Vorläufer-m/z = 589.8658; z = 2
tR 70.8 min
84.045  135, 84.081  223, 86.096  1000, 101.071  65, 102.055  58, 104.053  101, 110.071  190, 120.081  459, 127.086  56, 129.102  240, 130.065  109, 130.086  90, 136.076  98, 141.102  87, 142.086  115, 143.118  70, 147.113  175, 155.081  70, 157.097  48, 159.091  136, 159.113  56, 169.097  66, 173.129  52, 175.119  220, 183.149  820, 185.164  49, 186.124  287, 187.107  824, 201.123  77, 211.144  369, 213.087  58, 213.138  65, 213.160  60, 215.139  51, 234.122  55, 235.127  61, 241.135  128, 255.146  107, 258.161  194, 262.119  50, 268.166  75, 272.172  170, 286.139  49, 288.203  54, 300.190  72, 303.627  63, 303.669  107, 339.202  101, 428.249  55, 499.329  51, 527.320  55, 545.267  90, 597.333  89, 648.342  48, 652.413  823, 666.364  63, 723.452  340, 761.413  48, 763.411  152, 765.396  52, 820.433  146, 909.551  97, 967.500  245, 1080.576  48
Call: VEVKAPGIIPR
Chance of being right: 90%
Molecular formula: C54H95N15O14; Intensity explained: 34%; Bonds covered: 4 of 10; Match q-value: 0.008; Protein's organism: Caenorhabditis elegans; Measured neutral mass: 1177.717 Da; Residues whose order the peaks leave open: V1-K4, P6-I9
Peak labels:
86.10: imm. L/I
652.41: y6
723.45: y7
84.08: imm. K-17
175.12: y1
272.17: y2
84.05: imm. E-18
255.15: y2-17
339.20: internal APGI
201.12: a2
268.17: internal PGI
300.19: a3
102.06: imm. E
527.32: b5
428.25: internal EVKA

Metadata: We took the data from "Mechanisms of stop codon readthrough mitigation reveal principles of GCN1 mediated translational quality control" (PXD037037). Species listed for the study: Caenorhabditis elegans and Homo sapiens. The enzyme used for digestion was trypsin. Fragmentation was carried out by HCD, with Q Exactive HF as the instrument.